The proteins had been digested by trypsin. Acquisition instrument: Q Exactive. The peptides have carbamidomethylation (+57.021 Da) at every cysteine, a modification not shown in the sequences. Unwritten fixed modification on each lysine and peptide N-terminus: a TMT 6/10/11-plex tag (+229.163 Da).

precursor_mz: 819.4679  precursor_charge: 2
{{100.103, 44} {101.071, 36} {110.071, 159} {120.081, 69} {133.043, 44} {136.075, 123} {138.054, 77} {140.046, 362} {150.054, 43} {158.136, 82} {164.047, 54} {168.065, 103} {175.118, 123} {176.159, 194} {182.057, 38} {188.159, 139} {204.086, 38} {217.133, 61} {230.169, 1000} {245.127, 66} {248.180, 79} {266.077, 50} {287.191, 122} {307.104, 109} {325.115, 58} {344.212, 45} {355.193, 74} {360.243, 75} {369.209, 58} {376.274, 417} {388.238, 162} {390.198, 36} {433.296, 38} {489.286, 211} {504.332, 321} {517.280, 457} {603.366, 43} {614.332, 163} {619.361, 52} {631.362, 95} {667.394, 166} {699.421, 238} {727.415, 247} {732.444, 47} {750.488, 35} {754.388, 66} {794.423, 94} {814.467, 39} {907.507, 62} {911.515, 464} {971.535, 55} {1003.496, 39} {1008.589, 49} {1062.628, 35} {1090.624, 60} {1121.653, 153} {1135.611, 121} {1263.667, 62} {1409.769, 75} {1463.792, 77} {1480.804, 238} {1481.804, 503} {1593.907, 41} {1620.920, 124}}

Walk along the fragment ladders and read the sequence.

The precursor ion at m/z 819.4679 carries charge 2+, so its neutral mass is 1636.921 Da.

y ladder as read from the C-terminus, with water plus a proton (19.018) as the base:
y1 376.274: +357.256 = K(+229.16)
y2 504.332: +128.058 = Q
y3 667.394: +163.062 = Y
y4 814.467: +147.073 = F
y5 911.515: +97.048 = P
y7 1121.653: +210.138 = a mass that would fit L/I + P
Between the last y ion and the whole peptide (MH+): 516.28 = a mass that would fit T + W, after taking off the terminal +229.16

b series, N-terminal residue first, counted from a proton (1.007):
b1 287.191: +286.184 = G with the terminal +229.16
b2 388.238: +101.047 = T
b3 517.280: +129.042 = E
b4 614.332: +97.052 = P
b5 727.415: +113.083 = L/I
b7 971.535: +244.120 = a mass that would fit F + P, or L/I + M
Difference between MH+ less water and the last b ion: 648.38 = residues left unassigned

It matches GTEPLPFYQK, which is 1636.923 Da by calculation. The ladders do not distinguish L from I.

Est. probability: 0.99
Fragment annotation: 101.07 (imm. Q); 120.08 (imm. F); 136.08 (imm. Y); 230.17 (whole tag); 287.19 (b1); 360.24 (a2); 376.27 (y1); 388.24 (b2); 489.29 (a3); 504.33 (y2); 517.28 (b3); 614.33 (b4); 667.39 (y3); 699.42 (a5); 727.42 (b5); 814.47 (y4); 911.52 (y5); 971.54 (b7); 1121.65 (y7)